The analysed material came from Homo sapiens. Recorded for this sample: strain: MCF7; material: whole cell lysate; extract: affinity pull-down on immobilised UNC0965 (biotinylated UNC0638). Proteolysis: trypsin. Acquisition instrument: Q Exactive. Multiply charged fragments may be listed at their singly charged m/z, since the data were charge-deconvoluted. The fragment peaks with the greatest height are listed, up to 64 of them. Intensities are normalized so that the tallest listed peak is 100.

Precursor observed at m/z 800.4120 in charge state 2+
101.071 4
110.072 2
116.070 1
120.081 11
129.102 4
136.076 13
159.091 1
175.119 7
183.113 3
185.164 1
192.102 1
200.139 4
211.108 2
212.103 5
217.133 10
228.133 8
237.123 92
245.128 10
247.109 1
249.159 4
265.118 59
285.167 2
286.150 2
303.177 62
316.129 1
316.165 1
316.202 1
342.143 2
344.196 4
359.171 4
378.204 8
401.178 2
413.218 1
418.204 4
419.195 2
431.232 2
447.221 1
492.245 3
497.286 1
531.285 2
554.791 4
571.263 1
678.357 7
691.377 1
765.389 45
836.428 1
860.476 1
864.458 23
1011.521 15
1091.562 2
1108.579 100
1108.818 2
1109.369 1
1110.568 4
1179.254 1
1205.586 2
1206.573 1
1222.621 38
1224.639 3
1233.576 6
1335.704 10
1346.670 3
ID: TYINPFVSFLDQR
Assignment confidence: low
Other possibilities: TYINPFVSFIDQR, low
Measured neutral mass: 1598.809 Da
Peak assignments for the leading candidate: 1108.579 (y9+), 237.123 (a2+), 303.177 (y2+), 265.118 (b2+), 765.389 (y6+), 1222.621 (y10+), 864.458 (y7+), 1011.521 (y8+), 136.076 (immonium Y), 120.081 (immonium F), 1335.704 (y11+), 217.133 (int PF-CO), 245.128 (int PF), 378.204 (b3+), 228.133 (int IN), 678.357 (y5+), 175.119 (y1+), 212.103 (int NP), 344.196 (int PFV), 101.071 (immonium Q), 200.139 (int IN-CO), 554.791 (y9++), 359.171 (int NPF), 418.204 (y3+), 492.245 (b4+), 286.150 (y2-NH3+), 531.285 (y4+), 1205.586 (y10-NH3+), 401.178 (y3-NH3+), 431.232 (int PFVS), 285.167 (y2-H2O+), 691.377 (int PFVSFL), 247.109 (b2-H2O+)